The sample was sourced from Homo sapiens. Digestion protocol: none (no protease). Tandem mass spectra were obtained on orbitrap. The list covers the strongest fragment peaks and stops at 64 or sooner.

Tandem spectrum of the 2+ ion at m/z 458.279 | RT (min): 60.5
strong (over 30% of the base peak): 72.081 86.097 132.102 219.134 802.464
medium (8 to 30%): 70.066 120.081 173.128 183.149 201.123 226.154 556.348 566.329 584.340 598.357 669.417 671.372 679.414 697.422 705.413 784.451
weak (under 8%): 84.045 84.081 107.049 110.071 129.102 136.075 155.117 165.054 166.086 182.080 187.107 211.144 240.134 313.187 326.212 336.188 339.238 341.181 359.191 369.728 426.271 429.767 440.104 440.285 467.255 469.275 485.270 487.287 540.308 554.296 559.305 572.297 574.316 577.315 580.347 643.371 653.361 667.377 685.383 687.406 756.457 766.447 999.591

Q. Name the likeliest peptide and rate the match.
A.
* LPKTGTVSL (0.99)

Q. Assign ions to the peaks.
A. 70.066 is immonium P | 72.081 is immonium V | 84.081 is immonium K-NH3 | 86.097 is immonium L/I | 132.102 is y1 | 183.149 is a2 | 187.107 is VS internal | 201.123 is y2-H2O | 211.144 is b2 | 219.134 is y2 | 226.154 is PK internal | 339.238 is b3 | 359.191 is TGTV internal | 440.285 is b4 | 485.270 is PKTGT internal | 559.305 is y6-H2O | 577.315 is y6 | 580.347 is b6-H2O | 584.340 is PKTGTV internal | 598.357 is b6 | 679.414 is b7-H2O | 687.406 is y7-H2O | 697.422 is b7 | 705.413 is y7 | 756.457 is a8 | 766.447 is b8-H2O | 784.451 is b8 | 802.464 is y8

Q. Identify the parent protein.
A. Fatty acid synthase (FASN, P49327), residues 925 to 933.

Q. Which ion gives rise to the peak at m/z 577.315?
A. The ion observed at m/z 577.315 is y6. It represents the last 6 residues (TGTVSL), charge 1+.